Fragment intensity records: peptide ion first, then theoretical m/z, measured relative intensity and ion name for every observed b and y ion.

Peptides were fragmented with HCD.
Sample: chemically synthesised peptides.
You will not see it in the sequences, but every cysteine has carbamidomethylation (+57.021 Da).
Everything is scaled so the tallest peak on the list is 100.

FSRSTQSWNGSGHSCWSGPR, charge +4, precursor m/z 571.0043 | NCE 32
175.119/12 = y1
235.108/4 = b2
272.172/7 = y2
329.193/8 = y3
354.177/7 = b6++
391.209/4 = b3
416.225/16 = y4
425.187/7 = y7++
478.241/5 = b4
493.717/14 = y8++
522.227/15 = y9++
565.743/15 = y10++
579.289/11 = b5
594.254/67 = y11++
602.305/14 = y5
651.276/100 = y12++
707.347/27 = b6
744.315/12 = y13++
762.335/12 = y6
787.831/18 = y14++
794.379/46 = b7
849.367/26 = y7
986.426/6 = y8
1043.448/5 = y9

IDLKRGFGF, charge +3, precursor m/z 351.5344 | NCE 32
166.086/89 = y1
223.108/35 = y2
229.118/13 = b2
356.200/17 = y6++
412.742/50 = y7++
470.256/30 = y8++
583.299/42 = y5
711.394/100 = y6
824.478/4 = y7

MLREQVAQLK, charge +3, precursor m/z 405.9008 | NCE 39
147.113/100 = y1
201.120/1 = b3++
230.150/1 = y4++
245.132/5 = b2
260.197/74 = y2
265.641/2 = b4++
329.671/2 = b5++
388.255/9 = y3
401.233/18 = b3
459.293/45 = y4
486.285/9 = y8++
530.276/19 = b4
542.827/12 = y9++
558.361/11 = y5
658.334/35 = b5
757.403/4 = b6
815.462/1 = y7
828.440/3 = b7

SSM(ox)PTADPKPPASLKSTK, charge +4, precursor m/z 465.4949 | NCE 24
147.113/2 = y1
175.071/8 = b2
322.107/7 = b3
385.236/100 = y11+++
464.777/26 = y9++
513.291/94 = y15+++
562.303/29 = y16+++
577.351/21 = y11++
642.300/22 = b13++
706.271/9 = b7

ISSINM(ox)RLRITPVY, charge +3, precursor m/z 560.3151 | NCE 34
182.081/100 = y1
201.123/27 = b2
281.150/2 = y2
288.155/1 = b3
378.202/11 = y3
401.239/1 = b4
479.250/3 = y4
509.314/2 = y8++
544.306/5 = b9++
582.832/1 = y9++
592.334/1 = y5
600.848/2 = b10++
639.853/3 = y10++
651.372/62 = b11++
696.395/4 = y11++
699.898/6 = b12++
739.911/40 = y12++
748.435/1 = y6
749.432/33 = b13++
783.427/86 = y13++
861.519/1 = y7
1301.736/1 = b11

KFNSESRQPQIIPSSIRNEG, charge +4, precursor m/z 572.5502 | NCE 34
276.171/3 = b2
390.214/2 = b3
401.535/2 = b10+++
430.217/29 = y8++
475.226/3 = y4
477.246/2 = b4
486.759/1 = y9++
489.244/13 = b8++
509.276/1 = b13+++
537.770/9 = b9++
567.297/6 = b15+++
588.310/9 = y5
601.799/100 = b10++
606.288/1 = b5
658.341/64 = b11++
675.342/12 = y6
693.320/1 = b6
714.883/7 = b12++
762.374/15 = y7
849.421/1 = b7
859.427/69 = y8
972.511/1 = y9
977.480/2 = b8

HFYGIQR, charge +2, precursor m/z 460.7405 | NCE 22
175.119/8 = y1
285.135/64 = b2
303.178/1 = y2
392.211/2 = y6++
416.262/2 = y3
448.198/6 = b3
473.283/16 = y4
505.219/1 = b4
618.303/3 = b5
636.346/100 = y5
746.362/3 = b6
783.415/62 = y6

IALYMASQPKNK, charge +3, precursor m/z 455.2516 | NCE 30
131.081/4 = y2++
147.113/60 = y1
185.128/100 = b2
261.156/22 = y2
298.213/10 = b3
351.201/5 = y6++
386.719/16 = y7++
389.251/4 = y3
452.239/49 = y8++
486.303/98 = y4
533.771/71 = y9++
590.313/38 = y10++
614.362/6 = y5
625.832/39 = y11++
701.394/47 = y6
772.431/85 = y7
903.472/68 = y8
1066.535/20 = y9

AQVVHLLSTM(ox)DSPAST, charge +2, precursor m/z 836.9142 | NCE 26
200.103/9 = b2
207.098/10 = y2
299.171/7 = b3
375.187/73 = y4
398.240/3 = b4
462.219/7 = y5
535.299/7 = b5
577.246/2 = y6
606.308/5 = b11++
648.383/18 = b6
649.824/25 = b12++
698.350/18 = b13++
724.282/3 = y7
733.869/38 = b14++
761.467/51 = b7
777.385/18 = b15++
825.329/4 = y8
848.499/16 = b8
912.362/8 = y9
949.547/6 = b9
1025.446/2 = y10
1096.582/9 = b10
1138.530/1 = y11
1211.609/18 = b11
1275.589/3 = y12
1298.641/100 = b12
1374.657/2 = y13
1466.731/13 = b14
1473.725/3 = y14

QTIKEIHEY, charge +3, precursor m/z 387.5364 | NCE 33
182.081/89 = y1
230.114/5 = b2
311.124/5 = y2
409.706/19 = y6++
448.183/100 = y3
466.248/13 = y7++
490.264/24 = b8++
561.267/25 = y4
690.309/29 = y5
818.404/27 = y6

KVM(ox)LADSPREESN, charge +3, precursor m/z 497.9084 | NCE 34
133.061/100 = y1
188.107/3 = b3++
220.093/15 = y2
228.171/8 = b2
244.649/1 = b4++
280.167/4 = b5++
337.681/1 = b6++
366.170/4 = y6++
375.206/25 = b3
381.197/2 = b7++
488.290/41 = b4
507.774/6 = b9++
559.327/14 = b5
572.295/10 = b10++
636.816/53 = b11++
674.354/39 = b6
680.332/44 = b12++
731.332/15 = y6
761.386/5 = b7
818.364/4 = y7
933.391/3 = y8